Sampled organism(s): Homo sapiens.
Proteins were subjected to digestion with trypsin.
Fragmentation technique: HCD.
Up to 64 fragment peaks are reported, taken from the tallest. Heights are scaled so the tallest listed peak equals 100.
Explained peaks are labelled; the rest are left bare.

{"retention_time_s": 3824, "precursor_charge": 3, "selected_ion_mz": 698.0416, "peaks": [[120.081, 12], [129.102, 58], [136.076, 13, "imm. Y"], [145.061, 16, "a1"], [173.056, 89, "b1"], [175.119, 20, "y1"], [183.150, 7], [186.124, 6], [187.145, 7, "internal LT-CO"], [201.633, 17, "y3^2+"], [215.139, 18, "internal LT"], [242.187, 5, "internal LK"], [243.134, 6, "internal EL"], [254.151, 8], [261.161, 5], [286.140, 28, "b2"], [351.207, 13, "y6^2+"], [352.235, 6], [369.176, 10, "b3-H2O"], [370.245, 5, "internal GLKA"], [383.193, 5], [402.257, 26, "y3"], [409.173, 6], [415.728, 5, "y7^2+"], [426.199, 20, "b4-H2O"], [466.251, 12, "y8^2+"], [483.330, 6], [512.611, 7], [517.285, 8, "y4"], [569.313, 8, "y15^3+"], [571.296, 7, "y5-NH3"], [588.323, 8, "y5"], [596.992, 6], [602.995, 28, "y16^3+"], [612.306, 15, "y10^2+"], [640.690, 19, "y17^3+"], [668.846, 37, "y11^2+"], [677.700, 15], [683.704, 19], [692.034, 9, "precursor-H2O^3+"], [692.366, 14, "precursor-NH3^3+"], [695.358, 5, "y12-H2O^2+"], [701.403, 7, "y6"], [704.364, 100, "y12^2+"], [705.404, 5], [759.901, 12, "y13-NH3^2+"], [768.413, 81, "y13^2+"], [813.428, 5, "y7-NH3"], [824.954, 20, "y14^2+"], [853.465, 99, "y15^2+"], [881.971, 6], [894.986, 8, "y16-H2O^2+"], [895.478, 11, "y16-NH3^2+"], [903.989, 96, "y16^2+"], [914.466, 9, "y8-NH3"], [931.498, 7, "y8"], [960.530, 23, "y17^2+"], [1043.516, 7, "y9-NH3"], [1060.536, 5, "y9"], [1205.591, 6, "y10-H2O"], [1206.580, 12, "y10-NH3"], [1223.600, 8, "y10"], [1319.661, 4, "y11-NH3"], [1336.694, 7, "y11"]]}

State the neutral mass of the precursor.
2091.103 Da, where the mass equals 3 times (m/z − 1.00728).

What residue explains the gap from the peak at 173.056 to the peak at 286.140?
The interval measures 113.084 and matches leucine or isoleucine (L/I), residue mass 113.084.

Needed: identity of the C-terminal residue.
R (arginine).

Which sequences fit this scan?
{"[+43.0058]-ELTGLKALYETELADARR": 0.99}